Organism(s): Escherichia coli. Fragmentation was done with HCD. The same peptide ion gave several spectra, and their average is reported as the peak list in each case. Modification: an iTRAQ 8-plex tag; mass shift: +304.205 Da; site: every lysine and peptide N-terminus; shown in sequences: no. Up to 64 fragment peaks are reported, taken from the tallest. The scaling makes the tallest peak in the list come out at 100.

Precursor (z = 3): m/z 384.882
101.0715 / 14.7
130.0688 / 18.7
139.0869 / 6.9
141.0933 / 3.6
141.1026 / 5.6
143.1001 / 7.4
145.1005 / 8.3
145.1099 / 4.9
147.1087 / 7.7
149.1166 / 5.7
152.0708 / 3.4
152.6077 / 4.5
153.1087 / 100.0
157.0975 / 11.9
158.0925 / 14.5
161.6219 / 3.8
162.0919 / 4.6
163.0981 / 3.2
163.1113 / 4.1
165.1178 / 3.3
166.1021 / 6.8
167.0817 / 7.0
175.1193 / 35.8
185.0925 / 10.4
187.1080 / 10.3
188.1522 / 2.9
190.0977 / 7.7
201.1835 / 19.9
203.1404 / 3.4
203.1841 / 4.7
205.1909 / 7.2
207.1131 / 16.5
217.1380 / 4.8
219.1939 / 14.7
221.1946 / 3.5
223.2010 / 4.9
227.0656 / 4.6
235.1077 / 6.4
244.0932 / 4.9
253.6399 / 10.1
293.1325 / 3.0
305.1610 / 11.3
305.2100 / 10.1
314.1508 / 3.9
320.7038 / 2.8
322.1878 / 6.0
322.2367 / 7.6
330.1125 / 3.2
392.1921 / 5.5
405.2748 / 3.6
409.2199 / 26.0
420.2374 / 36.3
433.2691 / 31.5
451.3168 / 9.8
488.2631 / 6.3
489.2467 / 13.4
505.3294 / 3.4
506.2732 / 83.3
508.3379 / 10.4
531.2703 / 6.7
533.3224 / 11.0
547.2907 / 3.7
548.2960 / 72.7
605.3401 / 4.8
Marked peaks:
  175.1193 y1
  322.1878 y2
  409.2199 y3
  506.2732 y4
  253.6399 y4^2
  605.3401 y5
  433.2691 b1
  548.2960 b2
  158.0925 y1-NH3
  305.1610 y2-NH3
  392.1921 y3-NH3
  488.2631 y4-H2O
  489.2467 y4-NH3
  531.2703 b2-NH3
  405.2748 a1
  157.0975 int(PS-CO)
  167.0817 int(PS-H2O)
  185.0925 int(PS)
  207.1131 int(SF-CO)
  235.1077 int(SF)
  101.0715 imm. Q
  305.2100 intact tag
Rank 1: QDVPSFR (near certain)
Molecular formula: C44[13C]7H81N14[15N]O15 | Cleavages seen: 6 of 6